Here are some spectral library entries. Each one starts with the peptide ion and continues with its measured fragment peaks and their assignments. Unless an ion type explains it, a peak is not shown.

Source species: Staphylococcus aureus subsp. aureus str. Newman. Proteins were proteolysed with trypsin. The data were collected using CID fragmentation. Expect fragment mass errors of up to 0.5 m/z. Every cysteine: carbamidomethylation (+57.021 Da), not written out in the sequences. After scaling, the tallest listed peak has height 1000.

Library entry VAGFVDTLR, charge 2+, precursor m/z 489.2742
#1 807.5,1000 y7+
#2 603.4,625 y5+
#3 808.5,358 y7+ iso1
#4 480.6,356 prec-H2O++
#5 504.3,333 y4+
#6 375.2,284 b4+
#7 474.3,185 b5+
#8 171.0,179 b2+
#9 604.4,153 y5+ iso1
#10 878.5,97 y8+
#11 750.5,95 y6+
#12 404.3,90 y7++
#13 505.3,68 y4+ iso1
#14 228.1,67 b3+
#15 376.1,63 b4+ iso1
#16 389.3,55 y3+
#17 143.1,51 a2+
#18 475.2,48 b5+ iso1
#19 175.1,25 y1+
#20 803.5,21 b8+
Conf.: high, 99%

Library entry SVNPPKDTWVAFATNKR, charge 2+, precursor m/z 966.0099
#1 816.2,1000 y14++
#2 873.3,214 y15++
#3 807.6,135 y7+
#4 1193.8,114 y10+
#5 957.4,98 prec-H2O++
#6 1194.8,85 y10+ iso1
#7 922.6,68 y16++
#8 738.4,67 b7+
#9 767.7,67 y13++
#10 906.7,64 y8+
#11 1534.0,61 y13+
#12 1308.7,60 y11+
#13 1534.9,53 y13+ iso1
#14 736.5,48 y6+
#15 1514.7,48 b14+
#16 1309.8,45 y11+ iso1
#17 1756.9,44 b16+
#18 1758.0,41 b16+ iso1
#19 1092.7,40 y9+
#20 589.4,36 y5+
#21 1630.9,35 y14+
#22 808.6,28 y7+ iso1
#23 417.3,28 y3+
#24 1093.6,25 y9+ iso1
#25 907.6,24 y8+ iso1
#26 719.2,24 y12++
#27 518.4,20 y4+
#28 1631.9,19 y14+ iso1
Conf.: high, 99%

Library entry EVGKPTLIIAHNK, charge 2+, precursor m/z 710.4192
#1 701.6,1000 prec-H2O++
#2 1006.6,547 y9+
#3 1007.7,133 y9+ iso1
#4 596.5,89 y11++
#5 582.4,49 y5+
#6 988.7,42 y9-H2O+
#7 695.4,41 y6+
#8 469.3,40 y4+
#9 1159.7,28 b11+
#10 568.0,28 y10++
#11 820.5,25 b8-H2O+
#12 503.9,24 y9++
#13 396.3,24 b4-H2O+
#14 951.7,24 b9+
#15 261.2,24 y2+
#16 1142.8,23 b11-NH3+
#17 1141.7,21 b11-H2O+
#18 696.4,15 y6+ iso1
#19 583.5,13 y5+ iso1
Conf.: high, 99%

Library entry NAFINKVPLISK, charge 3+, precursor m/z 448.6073
#1 580.1,1000 y10++
#2 557.4,854 y5+
#3 279.3,355 y5++
#4 394.3,305 b7++
#5 506.4,280 y9++
#6 558.4,192 y5+ iso1
#7 615.6,183 y11++
#8 688.3,170 b6+
#9 333.1,106 b3+
#10 787.5,92 b7+
#11 344.7,86 b6++
#12 186.2,73 b2+
#13 158.1,49 a2+
#14 234.1,41 y2+
#15 689.5,38 b6+ iso1
Conf.: high, 99%

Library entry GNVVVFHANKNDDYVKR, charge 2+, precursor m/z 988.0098
#1 680.4,1000 y5+
#2 1222.6,727 y10+
#3 565.4,641 y4+
#4 1359.6,634 y11+
#5 1410.6,616 b13+
#6 1506.8,534 y12+
#7 1360.6,521 y11+ iso1
#8 979.3,485 prec-H2O++
#9 1295.7,478 b12+
#10 1151.5,473 y9+
#11 803.6,458 y13++
#12 1223.6,393 y10+ iso1
#13 1507.8,360 y12+ iso1
#14 824.4,346 b8+
#15 1411.7,335 b13+ iso1
#16 909.4,315 y7+
#17 681.4,305 y5+ iso1
#18 1152.6,281 y9+ iso1
#19 1296.7,265 b12+ iso1
#20 1800.9,257 b16+
#21 1037.5,239 y8+
#22 671.4,238 y11-H2O++
#23 853.3,227 y14++
#24 1801.9,224 b16+ iso1
#25 910.4,197 y7+ iso1
#26 1605.9,158 y13+
#27 725.5,155 a7+
#28 1606.9,153 y13+ iso1
#29 825.4,142 b8+ iso1
#30 566.4,124 y4+ iso1
#31 1205.7,117 y10-NH3+
#32 796.4,115 a8+
#33 452.4,105 b5-NH3+
#34 1342.6,95 y11-NH3+
#35 1066.5,95 b10+
#36 616.4,95 b6+
#37 893.6,94 y15-H2O++
#38 1393.7,90 b13-NH3+
Conf.: high, 99%